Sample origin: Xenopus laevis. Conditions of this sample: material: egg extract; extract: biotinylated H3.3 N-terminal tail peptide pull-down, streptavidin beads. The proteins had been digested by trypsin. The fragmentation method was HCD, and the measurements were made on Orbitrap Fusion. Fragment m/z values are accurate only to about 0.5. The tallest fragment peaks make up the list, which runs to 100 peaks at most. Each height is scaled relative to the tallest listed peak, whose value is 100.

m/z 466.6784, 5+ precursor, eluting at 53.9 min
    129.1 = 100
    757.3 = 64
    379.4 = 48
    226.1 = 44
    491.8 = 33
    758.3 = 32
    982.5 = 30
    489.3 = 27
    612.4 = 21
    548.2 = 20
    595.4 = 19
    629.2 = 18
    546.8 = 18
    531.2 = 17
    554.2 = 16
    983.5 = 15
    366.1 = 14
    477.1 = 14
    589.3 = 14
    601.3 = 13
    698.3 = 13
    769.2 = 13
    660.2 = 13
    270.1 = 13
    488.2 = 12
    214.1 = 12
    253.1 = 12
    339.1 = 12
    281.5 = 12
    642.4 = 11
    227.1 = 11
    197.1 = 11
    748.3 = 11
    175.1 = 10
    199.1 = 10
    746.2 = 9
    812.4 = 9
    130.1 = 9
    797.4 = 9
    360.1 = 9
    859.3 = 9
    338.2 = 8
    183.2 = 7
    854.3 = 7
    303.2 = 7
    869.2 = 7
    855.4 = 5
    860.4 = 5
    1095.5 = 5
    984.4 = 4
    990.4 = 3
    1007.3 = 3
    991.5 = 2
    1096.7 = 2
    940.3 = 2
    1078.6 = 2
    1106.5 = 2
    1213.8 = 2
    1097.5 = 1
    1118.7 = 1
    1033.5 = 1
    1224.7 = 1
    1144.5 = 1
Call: VQIDHISSLIKLPKPEVERK
ID confidence: 99%
Modified residues: none | Calculated monoisotopic mass: 2328.3529 Da | Error: +1.2 ppm | Matched intensity: 51% | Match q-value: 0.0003 | Measured neutral mass: 2328.356 Da | Residues the ladder does not order: V1-H5, S8-I10, P13-K14, V17-E18, R19-K20
Labelled peaks: 129.1 y1-H2O | 303.2 y2 | 379.4 y6^2 | 491.8 y8^2 | 531.2 y4 | 548.2 y9^2 | 554.2 b10^2 | 612.4 y10^2 | 660.2 y5 | 757.3 y6 | 758.3 y6+i | 769.2 y13^2 | 812.4 y14^2 | 869.2 y15^2 | 940.3 b17-H2O^2 | 982.5 y8 | 983.5 y8+i | 1095.5 y9 | 1096.7 y9+i | 1106.5 b10